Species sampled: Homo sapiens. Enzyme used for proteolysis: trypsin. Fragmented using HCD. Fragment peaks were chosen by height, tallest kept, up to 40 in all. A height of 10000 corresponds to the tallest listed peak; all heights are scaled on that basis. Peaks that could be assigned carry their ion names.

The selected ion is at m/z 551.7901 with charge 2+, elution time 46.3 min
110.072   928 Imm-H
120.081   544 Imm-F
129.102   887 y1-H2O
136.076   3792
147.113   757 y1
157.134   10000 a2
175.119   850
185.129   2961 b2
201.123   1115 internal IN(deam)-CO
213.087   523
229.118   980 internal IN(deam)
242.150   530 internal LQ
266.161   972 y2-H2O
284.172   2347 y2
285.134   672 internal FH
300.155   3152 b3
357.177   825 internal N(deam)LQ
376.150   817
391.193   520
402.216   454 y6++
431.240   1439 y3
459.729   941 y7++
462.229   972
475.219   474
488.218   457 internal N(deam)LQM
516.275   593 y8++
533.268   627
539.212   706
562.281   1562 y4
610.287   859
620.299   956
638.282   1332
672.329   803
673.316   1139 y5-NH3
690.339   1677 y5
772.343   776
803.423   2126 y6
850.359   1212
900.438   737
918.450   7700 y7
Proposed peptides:
* AIN(deam)LQMFHK | very strong, 99%
PTMs: deamidation on N3
Chemical formula: C50H79N13O13S
Calculated mass: 1101.5641 Da
Precursor mass error: +1.4 ppm
Matched intensity: 74%
Bond coverage: 8 of 8
Protein: RUN and FYVE domain-containing protein 1 (RUFY1, Q96T51)
Taxon: Homo sapiens